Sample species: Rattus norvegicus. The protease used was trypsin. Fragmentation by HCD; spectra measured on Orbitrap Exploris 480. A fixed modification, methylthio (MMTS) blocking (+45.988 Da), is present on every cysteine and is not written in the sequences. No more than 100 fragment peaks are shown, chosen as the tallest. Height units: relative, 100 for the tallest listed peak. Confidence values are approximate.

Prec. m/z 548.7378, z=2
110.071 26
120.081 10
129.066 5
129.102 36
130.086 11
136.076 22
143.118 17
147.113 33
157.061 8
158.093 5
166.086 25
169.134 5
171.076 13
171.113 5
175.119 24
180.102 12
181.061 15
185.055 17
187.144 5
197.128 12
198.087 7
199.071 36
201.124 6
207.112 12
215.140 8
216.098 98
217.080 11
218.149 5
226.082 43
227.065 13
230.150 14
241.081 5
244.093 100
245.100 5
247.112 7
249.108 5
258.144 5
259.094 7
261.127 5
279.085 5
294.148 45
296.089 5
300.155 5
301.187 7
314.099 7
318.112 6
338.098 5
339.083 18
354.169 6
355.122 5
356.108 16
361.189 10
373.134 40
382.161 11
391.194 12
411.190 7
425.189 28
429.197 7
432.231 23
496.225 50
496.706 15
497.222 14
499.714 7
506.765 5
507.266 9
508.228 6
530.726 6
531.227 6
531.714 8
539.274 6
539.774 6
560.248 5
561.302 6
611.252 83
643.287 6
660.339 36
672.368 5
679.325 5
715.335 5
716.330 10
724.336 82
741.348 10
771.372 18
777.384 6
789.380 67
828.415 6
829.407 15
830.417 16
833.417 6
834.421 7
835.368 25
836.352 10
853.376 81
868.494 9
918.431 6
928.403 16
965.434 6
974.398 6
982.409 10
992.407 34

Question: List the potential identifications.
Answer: NEELDAMM[Oxidation]K (high, 90%); NEELDAM[Oxidation]MK (very low, 5%)
The peaks do not settle the modification site.

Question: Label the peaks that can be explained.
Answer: b(2) 244.093, a(2) 216.098, y(5) 611.252, y(6) 724.336, y(7) 853.376, y(7)-CH4SO 789.380, y(4) 496.225, y(2) 294.148, b(2)-H2O 226.082, b(3) 373.134, y(6)-CH4SO 660.339, y(1)-H2O 129.102, y(1) 147.113, y(3) 425.189, y(7)-H2O 835.368, b(3)-NH3 356.108, y(2)-CH4SO 230.150, b(2)-NH3 227.065, y(1)-NH3 130.086, y(3)-CH4SO 361.189, y(7)-NH3 836.352, EE internal 259.094, ELDA internal 429.197, DAM internal 318.112, LDA internal 300.155, EE-H2O internal 241.081, b(3)-H2O 355.122, MM[Oxidation] internal 279.085

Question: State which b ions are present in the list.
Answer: b2 and b3.